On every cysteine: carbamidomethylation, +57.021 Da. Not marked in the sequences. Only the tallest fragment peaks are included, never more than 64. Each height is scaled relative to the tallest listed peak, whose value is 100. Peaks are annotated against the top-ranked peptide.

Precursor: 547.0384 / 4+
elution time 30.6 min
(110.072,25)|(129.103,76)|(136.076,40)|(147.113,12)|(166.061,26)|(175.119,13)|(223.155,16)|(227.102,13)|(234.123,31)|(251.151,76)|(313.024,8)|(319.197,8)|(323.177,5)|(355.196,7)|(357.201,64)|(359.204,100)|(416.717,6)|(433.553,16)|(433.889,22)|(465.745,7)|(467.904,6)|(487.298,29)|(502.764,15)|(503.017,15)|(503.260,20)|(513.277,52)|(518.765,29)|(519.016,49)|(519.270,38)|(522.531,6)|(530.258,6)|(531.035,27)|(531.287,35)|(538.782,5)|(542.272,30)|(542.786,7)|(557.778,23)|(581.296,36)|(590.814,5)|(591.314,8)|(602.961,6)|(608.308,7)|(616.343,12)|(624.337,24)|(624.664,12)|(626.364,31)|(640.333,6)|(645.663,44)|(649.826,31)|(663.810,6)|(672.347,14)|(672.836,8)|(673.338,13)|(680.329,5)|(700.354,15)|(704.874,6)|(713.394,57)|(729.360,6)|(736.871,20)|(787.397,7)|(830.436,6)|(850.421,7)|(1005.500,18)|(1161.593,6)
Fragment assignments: 175.119 y1 | 359.204 y3 | 487.298 y4 | 616.343 y5 | 713.394 y6 | 357.201 y6++ | 1005.500 y8 | 503.260 y8++ | 1161.593 y10 | 581.296 y10++ | 649.826 y11++ | 433.553 y11+++ | 700.354 y12++ | 830.436 y14++ | 602.961 y15+++ | 645.663 y16+++ | 518.765 y17++++ | 251.151 b2 | 673.338 b5 | 590.814 b10++ | 672.347 b11++ | 736.871 b12++ | 223.155 a2 | 531.035 prec-CH4SO++++ | 542.786 prec-NH3++++ | 227.102 int EP | 355.196 int PEK | 110.072 imm. H | 136.076 imm. Y | 433.889 y11+++ 13C | 519.016 y17++++ 13C | 519.270 y17++++ 13C2 | 531.287 prec-CH4SO++++ 13C | 591.314 b10++ 13C
Top candidate: LHKM[+15.9949]FITHGVYEPEKPSR (confidence 0.99)
PTMs: oxidation on M4 | Formula: C99H153N27O27S | Theoretical neutral mass: 2184.1150 Da | Intensity explained: 66% | Backbone bonds with an ion: 15 of 17 | From protein: Fanconi anemia group M protein (FANCM, Q8IYD8) | Species: Homo sapiens

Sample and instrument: The sample was prepared from Homo sapiens. Enzyme used for proteolysis: trypsin. Precursors were fragmented using HCD.